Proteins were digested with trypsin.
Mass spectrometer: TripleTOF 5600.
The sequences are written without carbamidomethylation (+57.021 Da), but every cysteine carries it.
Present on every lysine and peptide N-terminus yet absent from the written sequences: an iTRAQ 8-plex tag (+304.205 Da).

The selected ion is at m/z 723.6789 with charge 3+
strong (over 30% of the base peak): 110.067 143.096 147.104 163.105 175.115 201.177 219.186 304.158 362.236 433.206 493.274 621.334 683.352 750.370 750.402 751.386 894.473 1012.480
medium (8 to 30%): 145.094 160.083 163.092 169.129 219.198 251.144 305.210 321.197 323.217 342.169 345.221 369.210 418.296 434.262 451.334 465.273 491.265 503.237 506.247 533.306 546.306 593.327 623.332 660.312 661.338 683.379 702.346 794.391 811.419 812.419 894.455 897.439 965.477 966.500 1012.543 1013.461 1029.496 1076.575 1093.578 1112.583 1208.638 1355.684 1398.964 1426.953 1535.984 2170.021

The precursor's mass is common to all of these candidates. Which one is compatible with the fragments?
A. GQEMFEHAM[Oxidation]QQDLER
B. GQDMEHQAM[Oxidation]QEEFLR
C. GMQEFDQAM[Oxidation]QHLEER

Option: C; peptide: GMQEFDQAM[Oxidation]QHLEER.

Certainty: 99%
What each peak is: {"304.158": "y(2)", "362.236": "b(1)", "433.206": "y(3)", "465.273": "a(2)", "493.274": "b(2)", "506.247": "y(8)-H2O++", "593.327": "a(3)", "621.334": "b(3)", "683.352": "y(5)", "702.346": "precursor-CH4SO+++", "750.370": "b(4)", "794.391": "y(6)-NH3", "811.419": "y(6)", "897.439": "b(5)", "1012.480": "b(6)", "1029.496": "y(8)"}